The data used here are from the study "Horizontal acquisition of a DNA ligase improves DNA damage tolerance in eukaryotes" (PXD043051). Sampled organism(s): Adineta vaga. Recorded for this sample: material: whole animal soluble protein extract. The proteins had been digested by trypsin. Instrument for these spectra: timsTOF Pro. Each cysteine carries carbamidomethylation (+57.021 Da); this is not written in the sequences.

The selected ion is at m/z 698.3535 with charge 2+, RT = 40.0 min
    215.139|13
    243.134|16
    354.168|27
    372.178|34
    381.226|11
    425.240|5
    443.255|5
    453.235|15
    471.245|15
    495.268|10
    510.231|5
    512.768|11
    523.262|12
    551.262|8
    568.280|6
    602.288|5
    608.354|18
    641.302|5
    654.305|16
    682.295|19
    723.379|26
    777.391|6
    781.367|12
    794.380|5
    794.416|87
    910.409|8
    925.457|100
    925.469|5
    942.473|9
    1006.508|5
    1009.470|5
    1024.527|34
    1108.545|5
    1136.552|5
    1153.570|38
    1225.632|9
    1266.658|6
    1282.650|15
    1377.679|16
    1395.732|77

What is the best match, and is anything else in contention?
EIEVMADLNHPK [99%]

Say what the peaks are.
[(215.139, "a2"), (243.134, "b2"), (354.168, "b3-H2O"), (372.178, "b3"), (381.226, "y3"), (443.255, "a4"), (453.235, "b4-H2O"), (471.245, "b4"), (495.268, "y4"), (512.768, "y9 2+"), (568.280, "y10-H2O 2+"), (602.288, "b5"), (608.354, "y5"), (723.379, "y6"), (777.391, "y7-NH3"), (794.416, "y7"), (925.457, "y8"), (1006.508, "y9-H2O"), (1024.527, "y9"), (1136.552, "y10-NH3"), (1153.570, "y10"), (1266.658, "y11")]

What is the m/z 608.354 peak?
That peak, m/z 608.354, is y5: the last 5 residues (LNHPK), charge 1+.

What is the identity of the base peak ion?
It is y8 at m/z 925.457: the last 8 residues (MADLNHPK), charge 1+.

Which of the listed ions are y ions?
y3, y4, y5, y6, y7, y8, y9, y10 and y11.